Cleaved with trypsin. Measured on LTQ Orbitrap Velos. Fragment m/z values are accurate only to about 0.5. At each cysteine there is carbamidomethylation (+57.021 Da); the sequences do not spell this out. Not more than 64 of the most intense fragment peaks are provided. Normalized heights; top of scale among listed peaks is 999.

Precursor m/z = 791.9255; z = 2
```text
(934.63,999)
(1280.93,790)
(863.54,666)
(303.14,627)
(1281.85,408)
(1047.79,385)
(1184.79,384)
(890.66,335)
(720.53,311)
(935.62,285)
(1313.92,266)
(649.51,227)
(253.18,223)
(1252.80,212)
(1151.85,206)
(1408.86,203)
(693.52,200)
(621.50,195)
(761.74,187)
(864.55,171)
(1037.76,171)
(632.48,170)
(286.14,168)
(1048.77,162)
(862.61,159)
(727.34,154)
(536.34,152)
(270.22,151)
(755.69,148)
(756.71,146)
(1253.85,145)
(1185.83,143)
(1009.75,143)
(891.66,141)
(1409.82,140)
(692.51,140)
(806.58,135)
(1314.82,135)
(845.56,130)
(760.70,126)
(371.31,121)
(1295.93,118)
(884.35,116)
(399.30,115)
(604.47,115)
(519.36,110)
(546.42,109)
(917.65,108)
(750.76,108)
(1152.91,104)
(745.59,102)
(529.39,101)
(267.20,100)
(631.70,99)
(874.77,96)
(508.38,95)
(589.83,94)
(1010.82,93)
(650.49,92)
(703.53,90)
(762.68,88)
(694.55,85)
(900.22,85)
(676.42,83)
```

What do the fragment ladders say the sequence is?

For precursor m/z 791.9255 and charge 2+: neutral mass 1581.836 Da.

Reading from the C-terminal end, the y series starts at water plus a proton (19.018):
y2 303.14: +284.12 = possibly F + H, or H + M(+15.99), or K/Q + R
y4 546.42: +243.28 = possibly D + K/Q, or E + N, or G + W, or R + S
y5 693.52: +147.10 = F
y6 806.58: +113.06 = L/I
y7 863.54: +56.96 = G
y8 934.63: +71.09 = A
y9 1047.79: +113.16 = L/I
y10 1184.79: +137.00 = H
y11 1313.92: +129.13 = E
From the last y ion to the intact peptide (MH+): 268.92 = possibly L/I + R

The b series goes from the N-terminus, and its starting value is a proton (1.007):
b2 270.22: +269.21 = possibly L/I + R
b3 399.30: +129.08 = E
b4 536.34: +137.04 = H
b5 649.51: +113.17 = L/I
b6 720.53: +71.02 = A
b8 890.66: +170.13 = possibly A + V, or G + L/I
b9 1037.76: +147.10 = F
b10 1151.85: +114.09 = N
b11 1280.93: +129.08 = E
b12 1408.86: +127.93 = K/Q
Gap from the last b ion to MH+ - H2O: 155.97 = R

From these steps alone: <269.21>EHLAGLFNE(K/Q)R. Leu and Ile weigh the same, so both are written L.

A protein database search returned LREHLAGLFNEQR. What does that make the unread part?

269.21: LR, 269.185 by calculation
The peptide's calculated mass is 1581.838 Da.

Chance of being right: 99%
Assignments: {"b2": 270.22, "y2": 303.14, "a3": 371.31, "b3": 399.30, "a4": 508.38, "y4-NH3": 529.39, "b4": 536.34, "y4": 546.42, "a5": 621.50, "b5-NH3": 632.48, "b5": 649.51, "b5 iso1": 650.49, "y5-NH3": 676.42, "y5": 693.52, "y5 iso1": 694.55, "b6-NH3": 703.53, "b6": 720.53, "y6": 806.58, "y7-H2O": 845.56, "y7": 863.54, "y7 iso1": 864.55, "b8": 890.66, "b8 iso1": 891.66, "y8-NH3": 917.65, "y8": 934.63, "y8 iso1": 935.62, "a9": 1009.75, "b9": 1037.76, "y9": 1047.79, "y9 iso1": 1048.77, "b10": 1151.85, "b10 iso1": 1152.91, "y10": 1184.79, "y10 iso1": 1185.83, "a11": 1252.80, "b11": 1280.93, "b11 iso1": 1281.85, "y11": 1313.92, "y11 iso1": 1314.82, "b12": 1408.86, "b12 iso1": 1409.82}